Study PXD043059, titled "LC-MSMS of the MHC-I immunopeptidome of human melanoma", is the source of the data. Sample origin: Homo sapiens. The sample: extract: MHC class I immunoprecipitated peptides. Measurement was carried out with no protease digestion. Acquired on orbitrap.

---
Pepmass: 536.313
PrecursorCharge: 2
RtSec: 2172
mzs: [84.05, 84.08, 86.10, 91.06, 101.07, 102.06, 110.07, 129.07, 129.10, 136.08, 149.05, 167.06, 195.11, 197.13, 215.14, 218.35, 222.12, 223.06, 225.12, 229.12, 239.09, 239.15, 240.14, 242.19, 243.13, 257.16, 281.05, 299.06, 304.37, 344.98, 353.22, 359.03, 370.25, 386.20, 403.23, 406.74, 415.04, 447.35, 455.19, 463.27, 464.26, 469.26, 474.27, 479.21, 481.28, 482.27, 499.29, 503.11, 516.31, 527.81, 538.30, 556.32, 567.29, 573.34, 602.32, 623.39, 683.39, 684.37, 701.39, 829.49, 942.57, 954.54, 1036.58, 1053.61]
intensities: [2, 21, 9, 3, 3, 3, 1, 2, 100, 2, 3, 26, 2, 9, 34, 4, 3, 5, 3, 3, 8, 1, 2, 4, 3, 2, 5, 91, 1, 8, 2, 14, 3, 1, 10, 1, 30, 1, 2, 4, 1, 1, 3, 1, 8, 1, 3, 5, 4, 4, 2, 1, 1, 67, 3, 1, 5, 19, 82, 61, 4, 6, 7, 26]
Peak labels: 701.39 [y6]; 573.34 [y5]; 829.49 [y7]; 215.14 [a2]; 84.08 [Imm-K-NH3]; 684.37 [y6-NH3]; 403.23 [y3]; 86.10 [Imm-L/I]; 481.28 [b4-H2O]; 954.54 [b8]; 683.39 [y6-H2O]; 942.57 [y8]; 516.31 [y4]; 242.19 [internal-IK]; 243.13 [b2]; 499.29 [b4]; 101.07 [Imm-Q]; 229.12 [y2-H2O]; 102.06 [a1]; 225.12 [b2-H2O]; 370.25 [internal-IKQ]; 84.05 [Imm-E-H2O]; 353.22 [b3-H2O]; 538.30 [b5-H2O]; 257.16 [internal-KQ]; 386.20 [y3-NH3]; 556.32 [b5]; 406.74 [y7-NH3++]; 469.26 [b8-NH3++]
Call: EIKQGIREV
Est. probability: 99%
Other possibilities: none
Modifications: none
Chemical formula: C46H82N14O15
Matched intensity: 49%
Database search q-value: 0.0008